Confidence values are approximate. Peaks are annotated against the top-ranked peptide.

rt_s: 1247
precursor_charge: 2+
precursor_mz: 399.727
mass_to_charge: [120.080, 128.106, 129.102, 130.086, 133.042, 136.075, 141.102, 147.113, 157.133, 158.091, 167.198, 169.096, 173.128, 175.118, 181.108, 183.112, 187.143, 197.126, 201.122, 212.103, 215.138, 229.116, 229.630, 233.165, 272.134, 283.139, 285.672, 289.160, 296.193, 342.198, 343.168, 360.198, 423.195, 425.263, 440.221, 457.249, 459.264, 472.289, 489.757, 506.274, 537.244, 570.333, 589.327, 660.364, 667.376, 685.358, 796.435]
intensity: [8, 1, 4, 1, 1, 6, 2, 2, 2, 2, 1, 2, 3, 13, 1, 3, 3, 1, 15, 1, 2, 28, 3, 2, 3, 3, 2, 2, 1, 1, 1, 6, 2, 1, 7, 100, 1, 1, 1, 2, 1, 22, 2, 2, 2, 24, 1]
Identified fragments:
mz,ion
175.118,y1 +R
289.160,y2 +N
360.198,y3 +A
457.249,y4 +P
570.333,y5 +I
285.672,y5(2+)
685.358,y6 +D
229.116,b2 +ID
342.198,b3 +I
158.091,y1-17
272.134,y2-17
343.168,y3-17
440.221,y4-17
201.122,a2
141.102,PA-28 internal
169.096,PA internal
283.139,PAN internal
ID: IDIPANR - almost certain
Chemical formula: C34H59N11O11 | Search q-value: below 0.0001 | Protein's organism: Caenorhabditis elegans | Neutral mass: 797.439 Da

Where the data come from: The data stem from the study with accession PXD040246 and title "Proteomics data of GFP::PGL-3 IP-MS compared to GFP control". Species sampled: Caenorhabditis elegans. Recorded for this sample: material: embryos; treatment: heat stress (26 °C); extract: GFP-Trap immunoprecipitation. Protease used: trypsin. Data were collected with HCD fragmentation on Orbitrap Exploris 480.